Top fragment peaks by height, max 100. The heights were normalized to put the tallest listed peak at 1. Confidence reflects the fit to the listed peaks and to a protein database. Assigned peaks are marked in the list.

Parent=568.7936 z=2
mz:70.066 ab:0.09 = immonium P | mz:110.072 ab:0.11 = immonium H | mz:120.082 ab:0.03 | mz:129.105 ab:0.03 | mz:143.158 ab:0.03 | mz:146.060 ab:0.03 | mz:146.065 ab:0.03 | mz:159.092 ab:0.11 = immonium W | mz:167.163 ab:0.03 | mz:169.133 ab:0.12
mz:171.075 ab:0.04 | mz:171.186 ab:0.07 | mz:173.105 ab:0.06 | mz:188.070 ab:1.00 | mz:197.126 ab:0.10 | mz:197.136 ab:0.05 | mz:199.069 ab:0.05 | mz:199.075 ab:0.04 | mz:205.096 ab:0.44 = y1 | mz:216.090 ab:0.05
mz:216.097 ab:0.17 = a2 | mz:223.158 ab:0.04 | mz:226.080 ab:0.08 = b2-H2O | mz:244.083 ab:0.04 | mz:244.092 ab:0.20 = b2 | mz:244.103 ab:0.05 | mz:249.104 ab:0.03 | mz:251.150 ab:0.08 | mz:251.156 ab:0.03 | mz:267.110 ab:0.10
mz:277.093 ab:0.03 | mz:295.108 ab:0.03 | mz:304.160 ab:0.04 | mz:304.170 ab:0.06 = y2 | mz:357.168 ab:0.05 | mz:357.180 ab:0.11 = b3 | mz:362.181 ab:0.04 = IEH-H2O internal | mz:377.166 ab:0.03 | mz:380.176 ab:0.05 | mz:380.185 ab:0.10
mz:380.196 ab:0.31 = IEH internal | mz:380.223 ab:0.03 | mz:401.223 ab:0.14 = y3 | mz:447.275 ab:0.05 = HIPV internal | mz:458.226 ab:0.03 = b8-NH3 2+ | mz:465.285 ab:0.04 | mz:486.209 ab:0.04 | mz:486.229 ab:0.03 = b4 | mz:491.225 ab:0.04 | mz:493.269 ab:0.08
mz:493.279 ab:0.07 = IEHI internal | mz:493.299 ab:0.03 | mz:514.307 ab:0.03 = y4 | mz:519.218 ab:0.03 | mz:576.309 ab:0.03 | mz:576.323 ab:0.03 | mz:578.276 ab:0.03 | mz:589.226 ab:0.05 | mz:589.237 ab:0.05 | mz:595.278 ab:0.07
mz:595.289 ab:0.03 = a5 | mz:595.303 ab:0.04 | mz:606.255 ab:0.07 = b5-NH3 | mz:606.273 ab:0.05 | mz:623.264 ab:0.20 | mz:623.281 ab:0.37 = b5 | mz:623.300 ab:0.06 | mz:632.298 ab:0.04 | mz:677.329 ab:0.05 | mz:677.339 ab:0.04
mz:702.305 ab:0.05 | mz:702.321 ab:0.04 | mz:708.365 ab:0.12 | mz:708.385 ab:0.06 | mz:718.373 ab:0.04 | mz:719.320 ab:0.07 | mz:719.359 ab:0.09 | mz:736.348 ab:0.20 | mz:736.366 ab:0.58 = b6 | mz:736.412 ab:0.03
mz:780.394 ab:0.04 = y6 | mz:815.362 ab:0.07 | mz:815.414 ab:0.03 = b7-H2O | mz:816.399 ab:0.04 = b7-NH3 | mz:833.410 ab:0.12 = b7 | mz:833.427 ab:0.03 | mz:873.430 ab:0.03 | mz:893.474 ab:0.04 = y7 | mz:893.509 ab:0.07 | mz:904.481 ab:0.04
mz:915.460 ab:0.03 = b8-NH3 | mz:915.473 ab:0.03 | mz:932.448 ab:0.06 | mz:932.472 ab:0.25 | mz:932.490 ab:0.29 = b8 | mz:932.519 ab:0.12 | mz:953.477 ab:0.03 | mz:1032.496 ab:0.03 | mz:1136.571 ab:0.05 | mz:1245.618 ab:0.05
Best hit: NEIEHIPVW
Match confidence: secure
Calculated mass: 1135.5662 Da
Precursor error: +5.7 ppm
Bonds covered: 7 of 8
Order taken from the database: N1-E2

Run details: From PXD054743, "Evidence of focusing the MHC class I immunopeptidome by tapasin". The sample analysed here came from Homo sapiens. The study asks whether the peptide-editing chaperone tapasin focuses the MHC class I peptide repertoire toward high-affinity ligands. MHC class I peptides were eluted from 721.220 cells engineered to express tapasin and one of three closely related allomorphs: HLA-B*44:02 (tapasin dependent), HLA-B*44:05 (tapasin independent) or HLA-B*44:05 W147A (tapasin dependent). The peptides of each line were fractionated into pools and analysed by mass spectrometry. Digestion enzyme: none used. The mass spectrometer was TripleTOF 5600.